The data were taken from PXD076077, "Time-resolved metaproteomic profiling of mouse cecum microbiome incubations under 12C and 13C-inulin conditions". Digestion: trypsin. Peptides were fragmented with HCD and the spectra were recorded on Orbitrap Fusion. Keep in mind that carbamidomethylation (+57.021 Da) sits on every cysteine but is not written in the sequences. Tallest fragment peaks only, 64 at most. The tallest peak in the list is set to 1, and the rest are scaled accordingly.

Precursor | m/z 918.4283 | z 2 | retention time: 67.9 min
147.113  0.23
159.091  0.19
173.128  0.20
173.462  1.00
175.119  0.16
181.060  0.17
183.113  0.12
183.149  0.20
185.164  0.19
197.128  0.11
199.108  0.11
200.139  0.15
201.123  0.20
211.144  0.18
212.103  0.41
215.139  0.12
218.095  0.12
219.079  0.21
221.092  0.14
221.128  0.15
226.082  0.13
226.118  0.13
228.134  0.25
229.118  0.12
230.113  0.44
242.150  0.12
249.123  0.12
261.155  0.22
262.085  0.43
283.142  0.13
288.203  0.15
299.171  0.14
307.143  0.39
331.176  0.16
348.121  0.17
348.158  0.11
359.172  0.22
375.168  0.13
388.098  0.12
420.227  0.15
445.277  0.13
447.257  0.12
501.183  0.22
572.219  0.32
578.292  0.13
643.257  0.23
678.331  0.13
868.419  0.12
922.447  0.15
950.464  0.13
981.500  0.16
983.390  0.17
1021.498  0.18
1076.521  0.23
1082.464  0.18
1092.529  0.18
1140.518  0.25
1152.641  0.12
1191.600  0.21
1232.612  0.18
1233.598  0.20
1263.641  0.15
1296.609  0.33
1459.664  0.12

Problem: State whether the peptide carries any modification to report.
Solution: Yes, the peptide carries oxidation on M9.

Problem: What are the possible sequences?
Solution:
1. GATFYGVAM[Oxidation]CLTQICK, 0.99

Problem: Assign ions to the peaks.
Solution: {"b3": 230.11, "b3-H2O": 212.10, "y2": 307.14, "y11": 1296.61, "y9": 1140.52, "int GVA": 228.13, "y1": 147.11, "y9-CH4SO": 1076.52, "b4-H2O": 359.17, "y11-CH4SO": 1232.61, "y3": 420.23, "y7": 922.45, "int CLT": 375.17, "y12": 1459.66}

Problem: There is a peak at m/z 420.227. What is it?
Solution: The peak at m/z 420.227 is y3: the last 3 residues (ICK), charge 1+.

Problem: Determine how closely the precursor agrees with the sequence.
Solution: The m/z should be 918.4281 in theory, so the error is +0.2 ppm.

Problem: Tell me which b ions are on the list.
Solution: b3.